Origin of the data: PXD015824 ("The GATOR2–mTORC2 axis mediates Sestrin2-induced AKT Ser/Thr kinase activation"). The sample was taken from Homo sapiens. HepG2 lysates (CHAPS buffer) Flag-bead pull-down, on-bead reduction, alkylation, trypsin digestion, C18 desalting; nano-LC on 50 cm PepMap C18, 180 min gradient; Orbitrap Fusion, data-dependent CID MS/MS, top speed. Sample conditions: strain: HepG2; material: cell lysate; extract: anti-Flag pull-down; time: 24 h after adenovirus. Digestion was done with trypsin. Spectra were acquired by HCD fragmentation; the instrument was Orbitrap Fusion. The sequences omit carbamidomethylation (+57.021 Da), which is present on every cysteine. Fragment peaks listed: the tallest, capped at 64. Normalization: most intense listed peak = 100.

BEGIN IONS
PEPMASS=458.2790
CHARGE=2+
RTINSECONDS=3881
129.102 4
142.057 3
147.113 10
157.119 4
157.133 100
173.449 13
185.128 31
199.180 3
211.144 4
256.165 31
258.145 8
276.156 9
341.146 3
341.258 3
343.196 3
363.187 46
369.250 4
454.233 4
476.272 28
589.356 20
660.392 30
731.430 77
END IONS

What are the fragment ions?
{"y1 +K": 147.113, "y2 +E": 276.156, "y3 +S": 363.187, "y4 +I": 476.272, "y5 +L": 589.356, "y6 +A": 660.392, "y7 +A": 731.430, "b2 +AI": 185.128, "b3 +A": 256.165, "y1-H2O": 129.102, "y2-H2O": 258.145, "a2": 157.133, "internal-IAAL": 369.250}

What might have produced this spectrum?
* AIAALISEK 99%